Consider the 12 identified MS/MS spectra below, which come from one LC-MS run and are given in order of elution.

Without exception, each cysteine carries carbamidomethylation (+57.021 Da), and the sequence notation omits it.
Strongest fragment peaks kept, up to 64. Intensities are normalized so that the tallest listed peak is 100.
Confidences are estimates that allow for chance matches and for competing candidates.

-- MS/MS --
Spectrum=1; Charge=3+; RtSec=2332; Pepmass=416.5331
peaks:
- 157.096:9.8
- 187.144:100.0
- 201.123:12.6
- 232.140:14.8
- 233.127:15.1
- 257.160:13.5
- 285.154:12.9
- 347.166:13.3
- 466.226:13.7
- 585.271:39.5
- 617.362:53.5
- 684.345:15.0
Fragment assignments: 232.14 is y2 +GR; 347.17 is y3 +D; 585.27 is y5 +TH; 684.35 is y6 +V; 157.10 is b2 +GV
Rank 1: GVPYM[+15.9949]VTHDGR, probability 99%
Elemental formula: C53H82N16O17S | Calculated monoisotopic mass: 1246.5765 Da

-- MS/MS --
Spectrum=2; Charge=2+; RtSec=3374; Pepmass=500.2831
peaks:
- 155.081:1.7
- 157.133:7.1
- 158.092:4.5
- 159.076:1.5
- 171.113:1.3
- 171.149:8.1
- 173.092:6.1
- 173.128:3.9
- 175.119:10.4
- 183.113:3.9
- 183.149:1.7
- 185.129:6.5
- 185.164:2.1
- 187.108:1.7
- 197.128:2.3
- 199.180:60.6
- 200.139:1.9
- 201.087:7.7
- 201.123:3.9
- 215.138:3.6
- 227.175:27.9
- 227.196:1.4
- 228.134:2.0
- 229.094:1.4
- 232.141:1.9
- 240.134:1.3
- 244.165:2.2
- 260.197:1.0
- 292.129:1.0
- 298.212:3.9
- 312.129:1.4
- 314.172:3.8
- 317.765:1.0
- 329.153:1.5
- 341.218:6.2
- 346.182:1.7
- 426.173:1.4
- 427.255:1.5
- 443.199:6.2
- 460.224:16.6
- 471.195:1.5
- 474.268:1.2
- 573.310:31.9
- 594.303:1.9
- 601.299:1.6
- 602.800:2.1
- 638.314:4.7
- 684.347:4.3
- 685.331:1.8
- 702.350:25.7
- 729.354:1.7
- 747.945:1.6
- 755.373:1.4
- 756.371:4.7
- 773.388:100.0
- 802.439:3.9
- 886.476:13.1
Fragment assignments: 175.12 is y1 +R; 232.14 is y2 +G; 346.18 is y3 +N; 460.22 is y4 +N; 573.31 is y5 +I; 702.35 is y6 +E; 773.39 is y7 +A; 886.48 is y8 +L; 227.18 is b2 +LL; 298.21 is b3 +A; 427.26 is b4 +E; 158.09 is y1-NH3; 329.15 is y3-NH3; 443.20 is y4-NH3; 684.35 is y6-H2O; 685.33 is y6-NH3; 755.37 is y7-H2O; 199.18 is a2; 157.13 is internal LA-CO; 173.09 is internal AE-CO; 185.13 is internal LA; 200.14 is internal IN-CO; 201.09 is internal AE; 228.13 is internal IN; 229.09 is internal NN; 314.17 is internal LAE
Rank 1: LLAEINNGR, probability 99%
Elemental formula: C42H74N14O14 | Calculated monoisotopic mass: 998.5509 Da

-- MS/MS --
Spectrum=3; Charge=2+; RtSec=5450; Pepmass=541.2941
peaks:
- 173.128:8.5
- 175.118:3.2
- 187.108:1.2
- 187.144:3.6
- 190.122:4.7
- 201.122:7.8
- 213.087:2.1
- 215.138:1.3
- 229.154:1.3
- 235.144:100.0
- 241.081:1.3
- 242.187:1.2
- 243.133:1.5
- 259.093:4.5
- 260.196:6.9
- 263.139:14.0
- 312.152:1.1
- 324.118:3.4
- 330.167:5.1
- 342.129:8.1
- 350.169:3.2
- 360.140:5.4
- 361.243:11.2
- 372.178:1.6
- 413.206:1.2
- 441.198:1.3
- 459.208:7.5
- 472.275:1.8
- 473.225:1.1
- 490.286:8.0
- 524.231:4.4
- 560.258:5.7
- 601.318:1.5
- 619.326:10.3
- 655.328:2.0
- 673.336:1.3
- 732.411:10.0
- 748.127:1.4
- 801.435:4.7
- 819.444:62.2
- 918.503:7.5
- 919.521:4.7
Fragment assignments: 260.20 is y2 +IK; 361.24 is y3 +T; 490.29 is y4 +E; 619.33 is y5 +E; 732.41 is y6 +L; 819.44 is y7 +S; 918.50 is y8 +V; 263.14 is b2 +YV; 350.17 is b3 +S; 242.19 is y2-H2O; 472.28 is y4-H2O; 601.32 is y5-H2O; 801.44 is y7-H2O; 235.14 is a2; 173.13 is internal SL-CO; 187.11 is internal VS; 187.14 is internal TI-CO; 201.12 is internal SL; 215.14 is internal TI; 241.08 is internal EE-H2O; 243.13 is internal LE; 259.09 is internal EE; 312.15 is internal SLE-H2O; 330.17 is internal SLE; 342.13 is internal EET-H2O; 360.14 is internal EET; 372.18 is internal LEE; 459.21 is internal SLEE; 473.23 is internal LEET
Rank 1: YVSLEETIK, probability 99%
Elemental formula: C49H80N10O17 | Calculated monoisotopic mass: 1080.5703 Da

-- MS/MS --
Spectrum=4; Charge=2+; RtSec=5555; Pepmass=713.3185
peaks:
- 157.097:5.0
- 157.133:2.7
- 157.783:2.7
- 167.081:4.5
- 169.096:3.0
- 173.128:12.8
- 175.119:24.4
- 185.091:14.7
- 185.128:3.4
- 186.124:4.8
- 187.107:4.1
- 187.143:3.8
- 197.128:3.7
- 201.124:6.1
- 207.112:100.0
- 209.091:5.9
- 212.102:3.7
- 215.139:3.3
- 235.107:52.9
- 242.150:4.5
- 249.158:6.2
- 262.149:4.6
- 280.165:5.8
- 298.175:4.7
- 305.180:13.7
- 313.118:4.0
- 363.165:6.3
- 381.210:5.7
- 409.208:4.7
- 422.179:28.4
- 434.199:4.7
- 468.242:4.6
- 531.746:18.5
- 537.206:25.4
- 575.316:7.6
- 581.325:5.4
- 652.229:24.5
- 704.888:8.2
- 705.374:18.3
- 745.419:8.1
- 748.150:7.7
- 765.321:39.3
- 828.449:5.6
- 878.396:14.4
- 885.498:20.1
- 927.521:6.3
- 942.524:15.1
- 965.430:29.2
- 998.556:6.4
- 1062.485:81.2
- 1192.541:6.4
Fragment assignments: 175.12 is y1 +R; 422.18 is y3 +SC; 537.21 is y4 +D; 652.23 is y5 +D; 765.32 is y6 +L; 878.40 is y7 +L; 965.43 is y8 +S; 1062.49 is y9 +P; 531.75 is y9 2+; 235.11 is b2 +AY; 207.11 is a2; 157.10 is internal PS-CO; 167.08 is internal PS-H2O; 173.13 is internal SL-CO; 185.09 is internal PS; 201.12 is internal SL; 280.17 is internal PSL-H2O; 298.18 is internal PSL
Rank 1: AYEPSLLDDSCR, probability 99%
Elemental formula: C59H92N16O23S | Calculated monoisotopic mass: 1424.6242 Da

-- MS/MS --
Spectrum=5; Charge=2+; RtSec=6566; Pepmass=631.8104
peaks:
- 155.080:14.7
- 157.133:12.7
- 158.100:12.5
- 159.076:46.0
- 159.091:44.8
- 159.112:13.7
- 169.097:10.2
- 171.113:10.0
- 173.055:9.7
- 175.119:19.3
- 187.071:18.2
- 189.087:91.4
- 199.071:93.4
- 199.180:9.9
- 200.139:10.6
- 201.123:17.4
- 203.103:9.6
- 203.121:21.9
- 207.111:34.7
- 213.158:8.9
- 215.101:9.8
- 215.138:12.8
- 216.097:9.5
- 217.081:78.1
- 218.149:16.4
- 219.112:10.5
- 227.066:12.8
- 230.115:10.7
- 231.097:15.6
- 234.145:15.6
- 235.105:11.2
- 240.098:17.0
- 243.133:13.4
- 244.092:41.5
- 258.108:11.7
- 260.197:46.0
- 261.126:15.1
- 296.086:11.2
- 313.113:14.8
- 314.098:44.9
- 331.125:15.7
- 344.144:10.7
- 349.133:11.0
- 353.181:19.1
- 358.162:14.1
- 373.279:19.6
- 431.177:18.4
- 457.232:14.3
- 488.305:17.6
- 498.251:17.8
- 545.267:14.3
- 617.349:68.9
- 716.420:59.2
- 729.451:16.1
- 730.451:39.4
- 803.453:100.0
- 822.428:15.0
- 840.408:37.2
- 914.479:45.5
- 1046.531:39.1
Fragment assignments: 260.20 is y2 +IK; 373.28 is y3 +L; 488.31 is y4 +D; 617.35 is y5 +E; 716.42 is y6 +V; 803.45 is y7 +S; 1046.53 is y9 +DQ; 217.08 is b2 +DT; 914.48 is y8-NH3; 199.07 is b2-H2O; 314.10 is b3-H2O; 189.09 is a2; 216.10 is internal QS; 244.09 is internal DQ; 313.11 is internal DQS-H2O; 331.13 is internal DQS; 344.14 is internal VED; 358.16 is internal EDL; 431.18 is internal SVED
Rank 1: DTDQSVEDLIK, probability 99%
Elemental formula: C52H87N13O23 | Calculated monoisotopic mass: 1261.6038 Da

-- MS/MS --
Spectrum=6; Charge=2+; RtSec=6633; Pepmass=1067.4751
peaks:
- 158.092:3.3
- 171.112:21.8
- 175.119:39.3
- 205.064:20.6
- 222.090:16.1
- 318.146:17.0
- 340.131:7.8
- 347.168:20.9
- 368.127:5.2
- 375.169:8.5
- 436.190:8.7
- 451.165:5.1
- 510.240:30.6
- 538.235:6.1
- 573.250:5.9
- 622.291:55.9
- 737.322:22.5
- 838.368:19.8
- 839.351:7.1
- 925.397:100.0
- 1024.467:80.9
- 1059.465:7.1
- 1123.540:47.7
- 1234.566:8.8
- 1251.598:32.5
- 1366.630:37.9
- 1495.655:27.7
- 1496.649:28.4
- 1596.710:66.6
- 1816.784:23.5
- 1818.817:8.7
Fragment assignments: 175.12 is y1 +R; 347.17 is y3 +GD; 622.29 is y5 +FQ; 737.32 is y6 +D; 838.37 is y7 +T; 925.40 is y8 +S; 1024.47 is y9 +V; 1123.54 is y10 +V; 1251.60 is y11 +Q; 1366.63 is y12 +D; 1495.66 is y13 +E; 1596.71 is y14 +T; 1816.78 is y16 +GY; 171.11 is b2 +GI; 318.15 is b3 +M[+15.9949]; 375.17 is b4 +G; 538.24 is b5 +Y; 158.09 is y1-NH3; 1234.57 is y11-NH3; 510.24 is a5; 205.06 is internal M[+15.9949]G; 368.13 is internal M[+15.9949]GY; 1496.65 is y13 isotope
Rank 1: GIM[+15.9949]GYTEDQVVSTDFQGDR, probability 99%
Elemental formula: C89H136N24O35S | Calculated monoisotopic mass: 2132.9321 Da

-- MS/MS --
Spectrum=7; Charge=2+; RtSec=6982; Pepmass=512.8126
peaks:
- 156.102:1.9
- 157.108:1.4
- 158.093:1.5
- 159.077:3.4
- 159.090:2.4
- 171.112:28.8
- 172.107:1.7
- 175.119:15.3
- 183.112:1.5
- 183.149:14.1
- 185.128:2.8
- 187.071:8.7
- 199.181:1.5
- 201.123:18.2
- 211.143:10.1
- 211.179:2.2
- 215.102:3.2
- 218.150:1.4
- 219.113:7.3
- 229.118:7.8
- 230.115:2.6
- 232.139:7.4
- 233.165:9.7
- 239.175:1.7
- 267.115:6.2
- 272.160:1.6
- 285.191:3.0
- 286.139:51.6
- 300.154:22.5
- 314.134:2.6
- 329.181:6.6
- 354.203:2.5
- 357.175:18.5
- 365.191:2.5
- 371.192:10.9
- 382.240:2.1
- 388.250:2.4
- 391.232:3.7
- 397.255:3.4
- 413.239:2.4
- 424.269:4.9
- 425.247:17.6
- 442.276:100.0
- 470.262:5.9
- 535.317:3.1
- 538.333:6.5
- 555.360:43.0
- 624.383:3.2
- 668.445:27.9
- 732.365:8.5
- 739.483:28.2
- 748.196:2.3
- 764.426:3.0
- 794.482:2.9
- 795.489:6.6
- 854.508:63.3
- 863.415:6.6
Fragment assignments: 175.12 is y1 +R; 232.14 is y2 +G; 442.28 is y4 +PI; 555.36 is y5 +I; 668.45 is y6 +L; 739.48 is y7 +A; 854.51 is y8 +D; 171.11 is b2 +AV; 286.14 is b3 +D; 357.18 is b4 +A; 470.26 is b5 +L; 157.11 is y1-H2O; 158.09 is y1-NH3; 424.27 is y4-H2O; 425.25 is y4-NH3; 538.33 is y5-NH3; 329.18 is a4; 159.08 is internal DA-CO; 183.15 is internal IP-CO; 185.13 is internal AL; 187.07 is internal DA; 211.14 is internal IP; 215.10 is internal VD; 300.15 is internal DAL; 413.24 is internal DALI
Rank 1: AVDALIPIGR, probability 99%
Elemental formula: C46H81N13O13 | Calculated monoisotopic mass: 1023.6077 Da

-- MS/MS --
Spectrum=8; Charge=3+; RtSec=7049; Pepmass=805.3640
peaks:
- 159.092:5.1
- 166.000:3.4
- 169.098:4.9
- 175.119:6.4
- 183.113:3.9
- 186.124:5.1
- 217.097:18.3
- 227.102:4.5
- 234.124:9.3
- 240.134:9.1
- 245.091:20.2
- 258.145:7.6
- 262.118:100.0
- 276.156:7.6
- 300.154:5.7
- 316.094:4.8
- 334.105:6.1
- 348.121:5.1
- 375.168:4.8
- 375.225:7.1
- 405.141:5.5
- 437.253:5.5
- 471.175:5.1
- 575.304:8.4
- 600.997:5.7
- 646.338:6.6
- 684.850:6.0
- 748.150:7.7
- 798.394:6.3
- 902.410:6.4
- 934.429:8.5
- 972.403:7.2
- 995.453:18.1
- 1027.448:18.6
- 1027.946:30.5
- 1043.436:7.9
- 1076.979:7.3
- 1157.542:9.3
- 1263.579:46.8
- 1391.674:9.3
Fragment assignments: 276.16 is y2 +EK; 375.23 is y3 +V; 575.30 is y5 +AE; 646.34 is y6 +A; 1263.58 is y11; 1391.67 is y12 +K; 934.43 is y16 2+; 1027.45 is y18 2+ +GE; 1076.98 is y19 2+ +V; 262.12 is b2 +FN; 258.15 is y2-H2O; 995.45 is y18-CH4SO 2+; 245.09 is b2-NH3; 234.12 is a2; 227.10 is internal PE; 300.15 is internal AEV; 316.09 is internal GEM[+15.9949]-H2O; 334.11 is internal GEM[+15.9949]; 348.12 is internal EM[+15.9949]A; 471.18 is internal PEED; 1027.95 is y18 2+ isotope
Rank 1: FNVGEM[+15.9949]AEEKPEEDFAAEVEK, probability 90%
Elemental formula: C104H156N24O40S | Calculated monoisotopic mass: 2413.0631 Da

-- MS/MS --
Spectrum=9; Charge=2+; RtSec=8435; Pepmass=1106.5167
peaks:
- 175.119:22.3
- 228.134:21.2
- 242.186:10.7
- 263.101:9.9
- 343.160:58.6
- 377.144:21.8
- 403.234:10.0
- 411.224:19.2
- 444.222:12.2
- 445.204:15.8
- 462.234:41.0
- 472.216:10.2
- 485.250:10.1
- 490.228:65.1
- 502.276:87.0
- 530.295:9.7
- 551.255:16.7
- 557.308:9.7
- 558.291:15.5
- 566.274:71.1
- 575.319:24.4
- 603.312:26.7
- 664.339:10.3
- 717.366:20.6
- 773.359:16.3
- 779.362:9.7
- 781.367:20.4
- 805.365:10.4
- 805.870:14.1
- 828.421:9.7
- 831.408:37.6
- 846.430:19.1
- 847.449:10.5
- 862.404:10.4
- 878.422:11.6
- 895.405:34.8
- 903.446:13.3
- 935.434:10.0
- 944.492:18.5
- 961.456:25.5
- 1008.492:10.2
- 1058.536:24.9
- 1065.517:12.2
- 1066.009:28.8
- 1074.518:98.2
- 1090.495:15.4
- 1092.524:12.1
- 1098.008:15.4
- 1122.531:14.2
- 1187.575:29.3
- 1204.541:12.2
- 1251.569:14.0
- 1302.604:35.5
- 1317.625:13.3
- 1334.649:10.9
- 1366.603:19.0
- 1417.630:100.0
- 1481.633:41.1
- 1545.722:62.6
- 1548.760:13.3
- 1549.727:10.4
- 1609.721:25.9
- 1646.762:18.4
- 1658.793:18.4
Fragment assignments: 175.12 is y1 +R; 566.27 is y4 +PFM[+15.9949]; 781.37 is y6 +SQ; 895.41 is y7 +N; 1008.49 is y8 +I; 1122.53 is y9 +N; 1251.57 is y10 +E; 1366.60 is y11 +D; 1481.63 is y12 +D; 1609.72 is y13 +K; 805.37 is y13 2+; 935.43 is y15 2+ +FL; 228.13 is b3 +GGL; 343.16 is b4 +D; 490.23 is b5 +F; 603.31 is b6 +L; 846.43 is b8 +KD; 961.46 is b9 +D; 1090.50 is b10 +E; 1204.54 is b11 +N; 1317.63 is b12 +I; 1646.76 is b15 +NSQ; 502.28 is y4-CH4SO; 717.37 is y6-CH4SO; 831.41 is y7-CH4SO; 944.49 is y8-CH4SO; 1058.54 is y9-CH4SO; 1187.58 is y10-CH4SO; 1302.60 is y11-CH4SO; 1417.63 is y12-CH4SO; 1545.72 is y13-CH4SO; 903.45 is y15-CH4SO 2+; 472.22 is b5-H2O; 828.42 is b8-H2O; 462.23 is a5; 575.32 is a6; 1074.52 is prec-CH4SO 2+; 1098.01 is prec-NH3 2+; 805.87 is y13 2+ isotope
Rank 1: GGLDFLKDDENINSQPFM[+15.9949]R, probability 99%
Elemental formula: C95H146N26O33S | Calculated monoisotopic mass: 2211.0266 Da

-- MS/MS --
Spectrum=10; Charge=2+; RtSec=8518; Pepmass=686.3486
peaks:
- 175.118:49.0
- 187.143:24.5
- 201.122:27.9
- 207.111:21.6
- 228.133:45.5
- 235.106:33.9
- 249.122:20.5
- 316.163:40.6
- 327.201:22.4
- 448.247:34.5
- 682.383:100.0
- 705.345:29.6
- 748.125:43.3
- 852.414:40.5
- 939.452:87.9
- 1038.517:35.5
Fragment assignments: 175.12 is y1 +R; 448.25 is y4 +ATT; 705.35 is y7 +AAD; 852.41 is y8 +F; 939.45 is y9 +S; 1038.52 is y10 +V; 235.11 is b2 +FS; 316.16 is b3-H2O; 207.11 is a2
Rank 1: FSVVSFAADATTR, probability 99%
Elemental formula: C61H94N16O20 | Calculated monoisotopic mass: 1370.6830 Da

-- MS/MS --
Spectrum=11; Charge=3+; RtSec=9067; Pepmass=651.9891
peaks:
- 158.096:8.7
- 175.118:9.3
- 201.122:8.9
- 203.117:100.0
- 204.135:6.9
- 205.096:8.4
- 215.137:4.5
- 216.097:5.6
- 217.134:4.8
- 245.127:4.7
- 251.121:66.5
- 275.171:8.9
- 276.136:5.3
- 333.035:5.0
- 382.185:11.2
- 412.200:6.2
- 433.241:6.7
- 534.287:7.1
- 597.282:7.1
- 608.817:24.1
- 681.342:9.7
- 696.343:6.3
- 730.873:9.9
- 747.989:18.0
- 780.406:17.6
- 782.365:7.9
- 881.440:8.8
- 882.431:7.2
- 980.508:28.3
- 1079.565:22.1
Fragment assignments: 204.14 is y2 +GK; 275.17 is y3 +A; 433.24 is y5 +GT; 534.29 is y6 +T; 980.51 is y10; 1079.57 is y11 +V; 608.82 is y12 2+ +H; 730.87 is y14 2+ +PF; 251.12 is a2; 216.10 is internal SQ; 217.13 is internal PF-CO; 245.13 is internal PF; 382.19 is internal PFH
Rank 1: FMSQPFHVAEVFTGTAGK, probability 90%
Elemental formula: C90H132N22O25S | Calculated monoisotopic mass: 1952.9455 Da

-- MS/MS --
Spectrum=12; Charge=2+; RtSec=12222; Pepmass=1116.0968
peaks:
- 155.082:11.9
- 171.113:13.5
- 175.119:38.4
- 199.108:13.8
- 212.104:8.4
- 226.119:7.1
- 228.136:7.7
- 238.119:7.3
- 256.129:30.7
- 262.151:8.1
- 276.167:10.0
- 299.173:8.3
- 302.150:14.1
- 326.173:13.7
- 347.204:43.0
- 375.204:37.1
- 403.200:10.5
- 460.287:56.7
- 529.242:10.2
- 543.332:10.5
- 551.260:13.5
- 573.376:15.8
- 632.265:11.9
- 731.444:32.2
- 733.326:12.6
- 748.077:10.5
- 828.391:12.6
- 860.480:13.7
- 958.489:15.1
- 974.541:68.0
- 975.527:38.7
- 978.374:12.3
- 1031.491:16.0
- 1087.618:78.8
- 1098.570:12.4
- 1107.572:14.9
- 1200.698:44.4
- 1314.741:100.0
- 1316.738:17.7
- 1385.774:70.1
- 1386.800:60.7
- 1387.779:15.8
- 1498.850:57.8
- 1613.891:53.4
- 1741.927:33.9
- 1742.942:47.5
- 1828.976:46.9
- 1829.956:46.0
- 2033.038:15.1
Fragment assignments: 175.12 is y1 +R; 347.20 is y3 +TA; 460.29 is y4 +L; 573.38 is y5 +I; 731.44 is y7 +SA; 860.48 is y8 +E; 974.54 is y9 +N; 1087.62 is y10 +L; 1200.70 is y11 +L; 1314.74 is y12 +N; 1385.77 is y13 +A; 1498.85 is y14 +L; 1613.89 is y15 +D; 1741.93 is y17 +GA; 1828.98 is y18 +S; 2033.04 is y20 +GF; 199.11 is b2 +TP; 256.13 is b3 +G; 403.20 is b4 +F; 733.33 is b8; 1031.49 is b11 +LAN; 238.12 is b3-H2O; 529.24 is b6-H2O; 828.39 is b9-H2O; 171.11 is a2; 228.14 is a3; 375.20 is a4; 1107.57 is prec-NH3 2+; 155.08 is internal PG; 299.17 is internal LAN; 302.15 is internal PGF; 1742.94 is y17 isotope
Rank 1: TPGFSGADLANLLNESAILTAR, probability 90%
Elemental formula: C97H159N27O33 | Calculated monoisotopic mass: 2230.1594 Da

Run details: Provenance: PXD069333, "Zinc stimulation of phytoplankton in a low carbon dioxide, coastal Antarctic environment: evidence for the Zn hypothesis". Recorded for this sample: organism: marine phytoplankton community (marine metagenome); material: seawater particulate biomass on GFF filter; setting: coastal Antarctic surface ocean, shipboard incubation; treatment: unamended control. Protein cleavage by trypsin. Spectra were acquired on Orbitrap Fusion.